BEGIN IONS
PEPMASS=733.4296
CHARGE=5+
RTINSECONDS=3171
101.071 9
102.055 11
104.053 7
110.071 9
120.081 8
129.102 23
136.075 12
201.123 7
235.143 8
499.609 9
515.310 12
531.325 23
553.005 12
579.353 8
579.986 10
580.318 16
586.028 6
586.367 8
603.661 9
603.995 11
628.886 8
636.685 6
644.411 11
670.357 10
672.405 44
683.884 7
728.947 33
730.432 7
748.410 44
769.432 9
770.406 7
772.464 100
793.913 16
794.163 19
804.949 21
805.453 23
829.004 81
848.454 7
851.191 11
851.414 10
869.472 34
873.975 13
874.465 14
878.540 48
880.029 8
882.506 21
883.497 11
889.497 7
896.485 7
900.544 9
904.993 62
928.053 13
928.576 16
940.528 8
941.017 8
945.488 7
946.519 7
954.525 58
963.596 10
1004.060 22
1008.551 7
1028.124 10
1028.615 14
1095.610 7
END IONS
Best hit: ITRPSDVLKLDQEIEAVVLSISVKEQKISLGVR
How sure: 0.99
Precursor mass error: +3.7 ppm | Explained intensity: 73% | Cleavages seen: 17 of 32 | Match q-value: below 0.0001 | Source protein: 30S ribosomal protein S1 (Amuc_0247, B2UME1) | Location: 309-341 | Taxon: Akkermansia muciniphila | Measured neutral mass: 3662.112 Da | Order taken from the database: I1-D6, V7-L8, K9-Q12, E25-K27, S29-R33
Fragment annotation: y5 (531.325) | y6 (644.411) | y9++ (515.310) | y10++ (579.353) | y11++ (628.886) | y12++ (672.405) | y13++ (728.947) | y14++ (772.464) | y15++ (829.004) | y15+++ (553.005) | y16++ (878.540) | y16+++ (586.028) | y18++ (963.596) | y19++ (1028.124) | b6 (670.357) | b8 (882.506) | b12++ (683.884) | b13++ (748.410) | b14++ (804.949) | b15++ (869.472) | b15+++ (579.986) | b16++ (904.993) | b16+++ (603.661) | b17++ (954.525) | b17+++ (636.685) | b18++ (1004.060) | b16-NH3++ (896.485) | b20-NH3++ (1095.610) | int(LS) (201.123) | imm Q (101.071) | imm E (102.055) | b15+++ isotope (580.318) | y16+++ isotope (586.367) | b16+++ isotope (603.995) | b14++ isotope (805.453)

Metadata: The analysed material came from Akkermansia muciniphila ATCC BAA-835. The sample: strain: MucT (ATCC BAA-835); material: cells; medium: basal medium; treatment: vehicle control; time: 12 h. The protease used was trypsin. Mass spectrometer Orbitrap Exploris 480, fragmentation HCD.